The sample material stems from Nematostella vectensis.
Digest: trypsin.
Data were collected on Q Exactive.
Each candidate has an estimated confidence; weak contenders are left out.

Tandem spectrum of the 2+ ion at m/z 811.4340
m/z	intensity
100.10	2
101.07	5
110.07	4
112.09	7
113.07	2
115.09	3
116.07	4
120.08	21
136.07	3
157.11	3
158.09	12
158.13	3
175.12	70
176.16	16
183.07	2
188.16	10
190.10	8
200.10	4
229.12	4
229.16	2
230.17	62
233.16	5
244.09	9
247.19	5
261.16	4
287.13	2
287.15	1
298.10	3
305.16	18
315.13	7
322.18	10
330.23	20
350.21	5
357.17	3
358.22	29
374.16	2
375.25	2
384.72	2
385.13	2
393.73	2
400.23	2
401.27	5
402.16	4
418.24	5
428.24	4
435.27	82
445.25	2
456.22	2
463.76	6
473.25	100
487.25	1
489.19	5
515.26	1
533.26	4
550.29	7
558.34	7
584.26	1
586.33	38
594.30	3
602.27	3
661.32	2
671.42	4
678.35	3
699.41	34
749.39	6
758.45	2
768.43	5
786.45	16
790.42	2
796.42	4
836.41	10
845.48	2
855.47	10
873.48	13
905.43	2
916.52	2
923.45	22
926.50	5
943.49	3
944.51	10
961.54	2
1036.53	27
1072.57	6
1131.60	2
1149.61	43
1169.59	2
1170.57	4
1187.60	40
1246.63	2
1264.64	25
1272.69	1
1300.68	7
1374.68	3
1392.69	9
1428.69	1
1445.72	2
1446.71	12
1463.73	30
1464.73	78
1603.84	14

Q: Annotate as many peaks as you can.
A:
ion	m/z
imm. Q	101.07
imm. R-NH3	112.09
imm. F	120.08
y1-H2O	157.11
y1-NH3	158.09
y1	175.12
int(AQ)	200.10
int(DI)	229.12
intact tag	230.17
int(LF-CO)	233.16
int(QD)	244.09
int(LF)	261.16
int(SAQ)	287.13
y2-NH3	305.16
int(AQD)	315.13
y2	322.18
a1	330.23
int(QDL)	357.17
b1	358.22
int(SSAQ)	374.16
int(SAQD)	402.16
y3-NH3	418.24
y3	435.27
a2	445.25
b2-NH3	456.22
b2	473.25
y4-NH3	533.26
y4	550.29
a3	558.34
b3	586.33
y5-NH3	661.32
a4	671.42
y5	678.35
b4	699.41
y6	749.39
a5	758.45
b5-H2O	768.43
b5	786.45
y7	836.41
a6	845.48
b6-H2O	855.47
b6	873.48
y8-H2O	905.43
a7	916.52
y8	923.45
b7-H2O	926.50
b7	944.51
y9	1036.53
b8	1072.57
y10-H2O	1131.60
y10	1149.61
b9-H2O	1169.59
b9-NH3	1170.57
b9	1187.60
y11-H2O	1246.63
y11	1264.64
a10	1272.69
b10	1300.68

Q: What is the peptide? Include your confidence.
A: (tmt)-QDILSSAQDLFR - 99%

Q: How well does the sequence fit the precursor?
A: The error is -8.6 ppm, given a calculated m/z of 811.4410.

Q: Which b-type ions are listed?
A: b1, b2, b3, b4, b5, b6, b7, b8, b9 and b10.